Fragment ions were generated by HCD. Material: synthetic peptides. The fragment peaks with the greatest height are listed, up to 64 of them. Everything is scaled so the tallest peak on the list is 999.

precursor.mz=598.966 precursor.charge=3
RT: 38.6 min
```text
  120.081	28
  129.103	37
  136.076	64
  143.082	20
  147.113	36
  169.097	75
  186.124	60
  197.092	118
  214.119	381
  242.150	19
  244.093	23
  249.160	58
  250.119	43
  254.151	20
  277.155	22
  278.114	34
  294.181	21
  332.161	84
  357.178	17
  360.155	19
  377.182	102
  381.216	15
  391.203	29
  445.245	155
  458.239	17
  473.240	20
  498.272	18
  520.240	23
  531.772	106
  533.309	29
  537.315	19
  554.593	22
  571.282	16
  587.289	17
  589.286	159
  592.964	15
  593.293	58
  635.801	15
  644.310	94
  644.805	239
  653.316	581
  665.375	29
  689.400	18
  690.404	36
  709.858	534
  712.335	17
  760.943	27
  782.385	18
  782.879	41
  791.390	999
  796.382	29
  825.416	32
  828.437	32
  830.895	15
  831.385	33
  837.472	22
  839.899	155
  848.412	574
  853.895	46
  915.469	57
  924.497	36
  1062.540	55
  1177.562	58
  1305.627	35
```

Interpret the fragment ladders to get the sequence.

Precursor neutral mass is 1793.876 Da (m/z 598.966, charge state 3+).

The y ions, taken from the C-terminus, build up from water plus a proton (19.018):
y1 147.113: +128.095 = K
y2 294.181: +147.068 = F
y3 381.216: +87.035 = S
y4 537.315: +156.099 = R
y5 665.375: +128.060 = Q
y6 828.437: +163.062 = Y
y7 915.469: +87.032 = S
y8 1062.540: +147.071 = F
y9 1177.562: +115.022 = D
y10 1305.627: +128.065 = Q
MH+ exceeds the last y ion by 489.26, corresponding to an open gap

From a start of one proton (1.007), the b ions read from the N-terminal end:
b2 214.119: +213.112 = maybe G + R, or N + V; order not shown
b3 377.182: +163.063 = Y

Joining the ladders at b 377.182 and y 1305.627: 113.08 = L/I

Sequence with mass gaps: [gap 213.112]YLQDFSYQRSFK. Read L as L or I.

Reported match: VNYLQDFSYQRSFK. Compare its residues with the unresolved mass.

213.112: VN, 213.111 by calculation
Its calculated mass is 1793.874 Da, and the precursor gives 1793.876.

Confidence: 99%
Peak labels: 120.081 [immonium F] | 129.103 [y1-H2O] | 136.076 [immonium Y] | 147.113 [y1] | 186.124 [a2] | 197.092 [b2-NH3] | 214.119 [b2] | 242.150 [internal-LQ] | 244.093 [internal-QD] | 250.119 [internal-NY-CO] | 277.155 [y2-NH3] | 278.114 [internal-NY] | 294.181 [y2] | 357.178 [internal-LQD] | 360.155 [b3-NH3] | 377.182 [b3] | 381.216 [y3] | 458.239 [y7^2] | 473.240 [b4-NH3] | 520.240 [internal-YLQD] | 531.772 [y8^2] | 537.315 [y4] | 589.286 [y9^2] | 592.964 [p-H2O^3] | 593.293 [p-NH3^3] | 644.310 [y10-H2O^2] | 644.805 [y10-NH3^2] | 653.316 [y10^2] | 665.375 [y5] | 709.858 [y11^2] | 782.385 [y12-H2O^2] | 782.879 [y12-NH3^2] | 791.390 [y12^2] | 828.437 [y6] | 839.899 [y13-NH3^2] | 848.412 [y13^2] | 915.469 [y7] | 1062.540 [y8] | 1177.562 [y9] | 1305.627 [y10]